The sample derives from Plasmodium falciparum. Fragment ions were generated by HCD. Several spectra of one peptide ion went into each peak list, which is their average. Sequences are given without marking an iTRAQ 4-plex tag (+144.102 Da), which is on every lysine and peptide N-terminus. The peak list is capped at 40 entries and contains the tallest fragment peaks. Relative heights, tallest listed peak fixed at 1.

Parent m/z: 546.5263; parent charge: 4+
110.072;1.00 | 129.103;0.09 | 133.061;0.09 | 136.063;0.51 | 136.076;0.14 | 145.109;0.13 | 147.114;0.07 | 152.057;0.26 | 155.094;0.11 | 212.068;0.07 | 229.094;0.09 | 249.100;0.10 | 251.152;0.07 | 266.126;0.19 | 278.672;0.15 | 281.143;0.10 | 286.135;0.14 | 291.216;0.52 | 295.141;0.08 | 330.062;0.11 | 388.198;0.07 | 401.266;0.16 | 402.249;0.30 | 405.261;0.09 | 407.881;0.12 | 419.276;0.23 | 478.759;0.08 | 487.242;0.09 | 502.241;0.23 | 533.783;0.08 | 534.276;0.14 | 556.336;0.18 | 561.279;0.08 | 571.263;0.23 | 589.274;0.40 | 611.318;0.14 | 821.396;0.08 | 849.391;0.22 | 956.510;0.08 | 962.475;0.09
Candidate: ENNSPYIHQTNNAHQK [very high]
Modified residues: only the fixed ones
Calculated mass: 2182.0759 Da
Share of listed intensity explained: 73%
Order taken from the database: E1-N2, P5-Y6, H8-Q9, T10-A13
Matched peaks: 110.072 = Imm-H | 136.076 = Imm-Y | 145.109 = whole tag | 229.094 = internal NN | 251.152 = internal IH | 266.126 = internal HQ | 278.672 = y3++ | 291.216 = y1 | 388.198 = b2 | 401.266 = y2-H2O | 402.249 = y2-NH3 | 407.881 = y9+++ | 419.276 = y2 | 478.759 = y7++ | 502.241 = b3 | 533.783 = y8-H2O++ | 534.276 = y8-NH3++ | 556.336 = y3 | 561.279 = a4 | 571.263 = b4-H2O | 589.274 = b4 | 611.318 = y9++ | 821.396 = a6 | 849.391 = b6 | 956.510 = y7 | 962.475 = b7